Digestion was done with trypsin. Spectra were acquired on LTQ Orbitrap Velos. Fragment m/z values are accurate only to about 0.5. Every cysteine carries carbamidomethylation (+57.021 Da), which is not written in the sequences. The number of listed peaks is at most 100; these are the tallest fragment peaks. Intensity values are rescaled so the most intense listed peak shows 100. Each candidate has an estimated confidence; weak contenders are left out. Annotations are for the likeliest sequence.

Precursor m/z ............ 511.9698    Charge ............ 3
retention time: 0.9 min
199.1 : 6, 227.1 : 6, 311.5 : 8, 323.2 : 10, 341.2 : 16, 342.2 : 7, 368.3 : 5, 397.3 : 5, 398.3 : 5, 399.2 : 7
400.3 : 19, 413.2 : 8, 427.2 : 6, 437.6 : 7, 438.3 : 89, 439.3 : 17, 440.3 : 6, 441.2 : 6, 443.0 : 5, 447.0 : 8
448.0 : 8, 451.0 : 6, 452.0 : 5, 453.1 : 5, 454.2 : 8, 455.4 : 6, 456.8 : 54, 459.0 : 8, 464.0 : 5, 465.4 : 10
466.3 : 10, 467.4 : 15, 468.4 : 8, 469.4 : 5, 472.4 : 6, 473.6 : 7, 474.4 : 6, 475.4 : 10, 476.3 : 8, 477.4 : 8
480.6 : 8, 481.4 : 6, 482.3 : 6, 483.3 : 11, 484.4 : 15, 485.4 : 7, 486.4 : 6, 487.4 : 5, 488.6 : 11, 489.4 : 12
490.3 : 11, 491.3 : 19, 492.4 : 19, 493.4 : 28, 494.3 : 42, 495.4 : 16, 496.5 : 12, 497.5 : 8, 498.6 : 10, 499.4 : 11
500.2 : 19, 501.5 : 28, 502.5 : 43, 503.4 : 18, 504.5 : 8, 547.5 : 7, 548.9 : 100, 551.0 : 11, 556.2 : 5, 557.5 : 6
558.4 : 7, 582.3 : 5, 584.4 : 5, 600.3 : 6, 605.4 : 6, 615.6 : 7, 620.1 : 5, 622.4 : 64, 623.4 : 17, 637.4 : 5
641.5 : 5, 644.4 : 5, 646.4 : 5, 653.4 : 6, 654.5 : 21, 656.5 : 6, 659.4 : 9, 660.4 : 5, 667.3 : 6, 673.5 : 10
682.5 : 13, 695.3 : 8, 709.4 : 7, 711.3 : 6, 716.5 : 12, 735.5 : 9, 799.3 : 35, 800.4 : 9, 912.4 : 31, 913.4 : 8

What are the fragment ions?
y3 = 341.2, y4 = 438.3, y6 = 622.4, y7 = 735.5, y7^2 = 368.3, y13^2 = 654.5, b6 = 600.3, b8 = 799.3, b8^2 = 400.3, b9 = 912.4, b9^2 = 456.8, b11^2 = 548.9, y3-H2O = 323.2, y5-H2O = 491.3, y6-NH3 = 605.4, y10-H2O^2 = 502.5, b6-H2O = 582.3, a2 = 199.1, y4+i = 439.3, y6+i = 623.4, b8+i = 800.4, b9+i = 913.4

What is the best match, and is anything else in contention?
#1 LISQASQALIAPPPK, probability 99%

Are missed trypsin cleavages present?
Zero missed sites.